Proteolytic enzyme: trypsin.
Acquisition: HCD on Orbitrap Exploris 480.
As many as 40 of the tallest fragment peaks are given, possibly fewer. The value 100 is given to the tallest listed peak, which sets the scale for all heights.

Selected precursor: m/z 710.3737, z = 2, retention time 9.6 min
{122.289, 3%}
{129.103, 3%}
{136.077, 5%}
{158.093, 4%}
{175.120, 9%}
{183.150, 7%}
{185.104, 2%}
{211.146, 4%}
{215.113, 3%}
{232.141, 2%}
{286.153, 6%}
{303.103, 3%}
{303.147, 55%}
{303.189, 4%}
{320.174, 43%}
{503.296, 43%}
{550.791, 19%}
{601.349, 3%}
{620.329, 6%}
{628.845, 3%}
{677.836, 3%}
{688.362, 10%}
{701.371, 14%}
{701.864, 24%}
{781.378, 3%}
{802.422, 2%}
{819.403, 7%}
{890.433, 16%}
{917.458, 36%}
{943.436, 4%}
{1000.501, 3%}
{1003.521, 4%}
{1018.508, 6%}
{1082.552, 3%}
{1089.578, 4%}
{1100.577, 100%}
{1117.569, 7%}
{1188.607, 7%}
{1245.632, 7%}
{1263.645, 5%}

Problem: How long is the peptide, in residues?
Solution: It contains 13 residues.

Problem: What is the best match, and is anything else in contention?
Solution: YRPIASNDTVAGR
ID confidence: 99%

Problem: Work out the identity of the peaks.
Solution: 136.08 (Y immonium); 158.09 (y_1-NH3); 175.12 (y_1); 183.15 (int(PI-CO)); 211.15 (int(PI)); 215.11 (y_2-NH3); 232.14 (y_2); 286.15 (y_3-NH3); 303.15 (b_2-NH3); 320.17 (b_2); 503.30 (y_5); 550.79 (y_11²⁺); 601.35 (b_5); 620.33 (y_12-NH3²⁺); 628.85 (y_12²⁺); 701.37 (precursor-H2O²⁺); 701.86 (precursor-NH3²⁺); 802.42 (b_7); 819.40 (y_8); 890.43 (y_9); 917.46 (b_8); 1003.52 (y_10); 1018.51 (b_9); 1089.58 (a_10); 1100.58 (y_11); 1117.57 (b_10); 1188.61 (b_11); 1245.63 (b_12)

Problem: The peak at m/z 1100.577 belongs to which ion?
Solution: The ion y_11 gives the peak at m/z 1100.577; it corresponds to the last 11 residues (PIASNDTVAGR), charge 1+.

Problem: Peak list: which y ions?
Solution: y1, y2, y5, y8, y9, y10, y11 and y12.

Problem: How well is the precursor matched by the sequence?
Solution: A theoretical m/z of 710.3706 puts the error at +4.4 ppm.

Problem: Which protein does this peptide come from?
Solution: OmpA protein (DEACI_2045, A0A8S0VYM5), residues 243 to 255.